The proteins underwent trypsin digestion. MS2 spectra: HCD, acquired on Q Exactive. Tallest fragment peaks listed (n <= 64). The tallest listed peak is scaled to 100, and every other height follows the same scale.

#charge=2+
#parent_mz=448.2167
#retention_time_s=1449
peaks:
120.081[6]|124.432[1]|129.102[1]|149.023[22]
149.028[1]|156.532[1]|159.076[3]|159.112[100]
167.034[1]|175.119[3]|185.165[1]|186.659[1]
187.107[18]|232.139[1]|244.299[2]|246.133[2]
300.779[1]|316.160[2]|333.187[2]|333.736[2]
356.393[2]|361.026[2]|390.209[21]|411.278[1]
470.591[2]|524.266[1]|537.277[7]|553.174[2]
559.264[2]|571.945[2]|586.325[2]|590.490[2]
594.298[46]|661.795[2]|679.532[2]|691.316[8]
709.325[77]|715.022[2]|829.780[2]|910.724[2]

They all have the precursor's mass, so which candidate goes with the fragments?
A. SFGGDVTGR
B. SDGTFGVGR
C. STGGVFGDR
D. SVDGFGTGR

D; SVDGFGTGR. Matching the b and y ions to the spectrum gives 3 for A, 2 for B, 1 for C and 8 for D.

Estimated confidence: confident
Peak identities:
  120.08 immonium F
  159.08 internal GT
  159.11 a2
  175.12 y1
  187.11 b2
  232.14 y2
  316.16 y3-NH3
  333.19 y3
  390.21 y4
  537.28 y5
  594.30 y6
  691.32 y7-H2O
  709.33 y7